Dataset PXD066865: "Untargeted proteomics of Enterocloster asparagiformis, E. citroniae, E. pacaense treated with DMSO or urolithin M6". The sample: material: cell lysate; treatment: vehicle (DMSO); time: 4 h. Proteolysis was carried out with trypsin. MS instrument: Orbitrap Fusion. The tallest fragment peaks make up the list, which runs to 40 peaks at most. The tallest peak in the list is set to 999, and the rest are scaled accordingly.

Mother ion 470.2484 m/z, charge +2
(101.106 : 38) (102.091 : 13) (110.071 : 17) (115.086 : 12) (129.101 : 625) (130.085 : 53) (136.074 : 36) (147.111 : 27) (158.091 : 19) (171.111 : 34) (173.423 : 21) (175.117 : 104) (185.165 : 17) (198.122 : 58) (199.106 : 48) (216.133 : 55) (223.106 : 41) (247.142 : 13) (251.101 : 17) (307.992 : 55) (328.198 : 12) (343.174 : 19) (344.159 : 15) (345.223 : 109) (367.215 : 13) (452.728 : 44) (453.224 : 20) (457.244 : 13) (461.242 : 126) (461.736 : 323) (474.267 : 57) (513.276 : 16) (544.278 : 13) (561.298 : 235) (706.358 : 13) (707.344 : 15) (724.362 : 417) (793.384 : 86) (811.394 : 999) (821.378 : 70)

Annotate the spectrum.
- y1, 175.117
- y3, 345.223
- y4, 474.267
- y5, 561.298
- y6, 724.362
- y7, 811.394
- b2, 216.133
- y1-NH3, 158.091
- y3-NH3, 328.198
- y4-NH3, 457.244
- y7-H2O, 793.384
- b2-H2O, 198.122
- b2-NH3, 199.106
- a1, 101.106
- precursor-H2O^2, 461.242
- precursor-NH3^2, 461.736
- internal GL, 171.111
- internal SY-CO, 223.106
- internal SY, 251.101
- Imm-Y, 136.074

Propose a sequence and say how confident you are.
KSYSEGLR
Confidence: 99%
Alternative assignments: nothing close

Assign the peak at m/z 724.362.
m/z 724.362 corresponds to y6, i.e. the last 6 residues (YSEGLR), charge 1+.